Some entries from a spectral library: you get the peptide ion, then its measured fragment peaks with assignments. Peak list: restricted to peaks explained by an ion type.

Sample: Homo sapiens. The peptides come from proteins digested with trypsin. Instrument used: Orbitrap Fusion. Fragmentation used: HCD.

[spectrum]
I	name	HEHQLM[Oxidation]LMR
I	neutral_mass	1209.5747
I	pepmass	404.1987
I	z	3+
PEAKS
x: 158.092, relInt: 6, annotation: y1-NH3
x: 175.119, relInt: 33, annotation: y1
x: 202.587, relInt: 17, annotation: b3(2+)
x: 239.113, relInt: 6, annotation: a2
x: 249.098, relInt: 18, annotation: b2-H2O
x: 266.124, relInt: 10, annotation: int. HQ
x: 266.616, relInt: 79, annotation: b4(2+)
x: 267.108, relInt: 28, annotation: b2
x: 289.132, relInt: 12, annotation: y2-NH3
x: 306.159, relInt: 27, annotation: y2
x: 314.644, relInt: 6, annotation: b5-NH3(2+)
x: 323.158, relInt: 24, annotation: b5(2+)
x: 382.865, relInt: 47, annotation: parent-CH4SO(3+)
x: 386.156, relInt: 100, annotation: b3-H2O
x: 396.675, relInt: 19, annotation: b6(2+)
x: 398.522, relInt: 29, annotation: parent-NH3(3+)
x: 402.216, relInt: 4, annotation: y3-NH3
x: 419.242, relInt: 51, annotation: y3
x: 502.279, relInt: 91, annotation: y4-CH4SO
x: 532.225, relInt: 32, annotation: b4
x: 548.267, relInt: 5, annotation: y4-H2O
x: 566.278, relInt: 36, annotation: y4
x: 615.363, relInt: 37, annotation: y5-CH4SO
x: 645.309, relInt: 5, annotation: b5
x: 679.361, relInt: 13, annotation: y5
x: 743.423, relInt: 10, annotation: y6-CH4SO
x: 807.420, relInt: 4, annotation: y6
Estimated confidence: secure, 99%

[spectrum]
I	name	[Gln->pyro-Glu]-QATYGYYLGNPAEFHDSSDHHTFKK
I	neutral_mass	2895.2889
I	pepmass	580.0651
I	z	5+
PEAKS
x: 129.102, relInt: 11, annotation: y1-H2O
x: 130.086, relInt: 4, annotation: y1-NH3
x: 136.075, relInt: 100, annotation: Y immonium
x: 141.102, relInt: 4, annotation: int. PA-CO
x: 147.112, relInt: 7, annotation: y1
x: 155.081, relInt: 5, annotation: a2
x: 169.097, relInt: 5, annotation: int. PA
x: 172.071, relInt: 8, annotation: int. GN
x: 183.076, relInt: 5, annotation: b2
x: 193.097, relInt: 19, annotation: int. YG-CO
x: 221.092, relInt: 9, annotation: int. YG
x: 249.159, relInt: 15, annotation: int. YL-CO
x: 277.154, relInt: 6, annotation: int. YL
x: 284.123, relInt: 9, annotation: b3
x: 298.139, relInt: 7, annotation: int. PAE
x: 384.154, relInt: 15, annotation: int. YGY
x: 399.223, relInt: 20, annotation: y6(2+)
x: 419.191, relInt: 9, annotation: a4
x: 429.175, relInt: 8, annotation: b4-H2O
x: 447.186, relInt: 10, annotation: b4
x: 486.197, relInt: 13, annotation: b5-H2O
x: 504.208, relInt: 26, annotation: b5
x: 523.322, relInt: 6, annotation: y4
x: 543.767, relInt: 6, annotation: y9(2+)
x: 594.943, relInt: 84, annotation: y15(3+)
x: 632.958, relInt: 6, annotation: y16(3+)
x: 633.291, relInt: 8, annotation: y16(3+) M+1
x: 639.276, relInt: 5, annotation: a6
x: 649.261, relInt: 6, annotation: b6-H2O
x: 651.964, relInt: 20, annotation: y17(3+)
x: 660.380, relInt: 5, annotation: y5
x: 667.272, relInt: 13, annotation: b6
x: 669.813, relInt: 7, annotation: y11(2+)
x: 689.659, relInt: 10, annotation: y18(3+)
x: 743.345, relInt: 11, annotation: y12(2+)
x: 744.014, relInt: 4, annotation: y19(3+)
x: 797.441, relInt: 7, annotation: y6
x: 807.866, relInt: 10, annotation: y13(2+)
x: 830.335, relInt: 5, annotation: b7
x: 843.385, relInt: 13, annotation: y14(2+)
x: 882.907, relInt: 6, annotation: y15-H2O(2+)
x: 883.407, relInt: 8, annotation: y15-H2O(2+) M+1
x: 891.911, relInt: 24, annotation: y15(2+)
x: 977.443, relInt: 14, annotation: y17(2+)
Estimated confidence: secure, 99%

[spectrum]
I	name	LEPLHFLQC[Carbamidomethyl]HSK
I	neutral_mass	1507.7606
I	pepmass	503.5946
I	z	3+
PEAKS
x: 120.081, relInt: 1, annotation: F immonium
x: 129.102, relInt: 1, annotation: y1-H2O
x: 130.086, relInt: 1, annotation: y1-NH3
x: 147.112, relInt: 2, annotation: y1
x: 215.138, relInt: 54, annotation: a2
x: 216.135, relInt: 1, annotation: y2-H2O
x: 234.144, relInt: 5, annotation: y2
x: 243.133, relInt: 31, annotation: b2
x: 251.150, relInt: 2, annotation: int. LH
x: 257.139, relInt: 1, annotation: int. HF-CO
x: 285.134, relInt: 4, annotation: int. HF
x: 298.096, relInt: 1, annotation: int. C[Carbamidomethyl]H
x: 348.202, relInt: 8, annotation: int. PLH
x: 371.203, relInt: 1, annotation: y3
x: 422.884, relInt: 14, annotation: y10(3+)
x: 460.228, relInt: 4, annotation: y7(2+)
x: 495.270, relInt: 3, annotation: int. PLHF
x: 519.749, relInt: 3, annotation: y8-H2O(2+)
x: 528.754, relInt: 29, annotation: y8(2+)
x: 531.234, relInt: 4, annotation: y4
x: 585.296, relInt: 5, annotation: y9(2+)
x: 608.354, relInt: 2, annotation: int. PLHFL
x: 624.817, relInt: 8, annotation: y10-H2O(2+)
x: 629.317, relInt: 1, annotation: b10-H2O(2+)
x: 633.822, relInt: 100, annotation: y10(2+)
x: 659.290, relInt: 6, annotation: y5
x: 689.338, relInt: 7, annotation: y11-H2O(2+)
x: 698.343, relInt: 4, annotation: y11(2+)
x: 698.846, relInt: 4, annotation: y11(2+) M+1
x: 736.411, relInt: 1, annotation: int. PLHFLQ
x: 772.376, relInt: 10, annotation: y6
x: 919.444, relInt: 17, annotation: y7
x: 1056.502, relInt: 5, annotation: y8
Estimated confidence: secure, 99%

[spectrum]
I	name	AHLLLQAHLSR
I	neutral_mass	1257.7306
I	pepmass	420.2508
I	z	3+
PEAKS
x: 175.119, relInt: 58, annotation: y1
x: 181.108, relInt: 30, annotation: a2
x: 209.103, relInt: 100, annotation: b2
x: 256.650, relInt: 9, annotation: y4(2+)
x: 262.150, relInt: 17, annotation: y2
x: 322.186, relInt: 34, annotation: b3
x: 347.192, relInt: 17, annotation: y6-H2O(2+)
x: 375.234, relInt: 46, annotation: y3
x: 396.571, relInt: 51, annotation: y10(3+)
x: 412.739, relInt: 42, annotation: y7(2+)
x: 435.271, relInt: 10, annotation: b4
x: 469.283, relInt: 21, annotation: y8(2+)
x: 512.292, relInt: 40, annotation: y4
x: 525.823, relInt: 43, annotation: y9(2+)
x: 583.329, relInt: 46, annotation: y5
x: 711.388, relInt: 37, annotation: y6
x: 824.471, relInt: 30, annotation: y7
Estimated confidence: secure, 99%